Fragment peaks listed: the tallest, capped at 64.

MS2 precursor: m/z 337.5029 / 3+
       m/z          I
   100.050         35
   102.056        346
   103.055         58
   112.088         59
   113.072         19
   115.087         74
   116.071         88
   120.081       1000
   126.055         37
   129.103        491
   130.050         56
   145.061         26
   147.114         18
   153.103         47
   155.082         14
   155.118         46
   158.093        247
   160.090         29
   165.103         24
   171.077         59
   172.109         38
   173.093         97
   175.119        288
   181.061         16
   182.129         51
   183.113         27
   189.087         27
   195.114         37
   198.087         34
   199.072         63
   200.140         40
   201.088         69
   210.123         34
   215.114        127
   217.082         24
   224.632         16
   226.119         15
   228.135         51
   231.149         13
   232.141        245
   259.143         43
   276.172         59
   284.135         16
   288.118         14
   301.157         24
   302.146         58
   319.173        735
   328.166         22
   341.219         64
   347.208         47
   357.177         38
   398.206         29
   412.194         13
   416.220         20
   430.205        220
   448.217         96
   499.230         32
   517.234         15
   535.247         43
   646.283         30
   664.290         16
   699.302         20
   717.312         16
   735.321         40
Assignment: FKAESESGR, 99%
Modified residues: none | Elemental formula: C42H67N13O16 | Theoretical neutral mass: 1009.4829 Da | Share of listed intensity explained: 72%
Fragment assignments:
immonium E 102.056
immonium R-NH3 112.088
immonium F 120.081
int. SG 145.061
y1-NH3 158.093
y3 2+ 160.090
b3-H2O 2+ 165.103
int. AE-CO 173.093
y1 175.119
int. ES-CO 189.087
int. ES-H2O 199.072
int. KA 200.140
int. AE 201.088
y2-NH3 215.114
int. ES 217.082
y2 232.141
b2-NH3 259.143
b2 276.172
int. AES 288.118
y3-NH3 302.146
y3 319.173
b3 347.208
y4-H2O 430.205
y4 448.217
y5-H2O 517.234
y5 535.247
y6-H2O 646.283
y6 664.290
y7-H2O 717.312
y7 735.321

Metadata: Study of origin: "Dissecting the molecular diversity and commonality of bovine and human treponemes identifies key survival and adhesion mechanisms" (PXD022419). Experimental condition: material: cell pellet. Digestion of the proteins employed trypsin. The instrument was Q Exactive.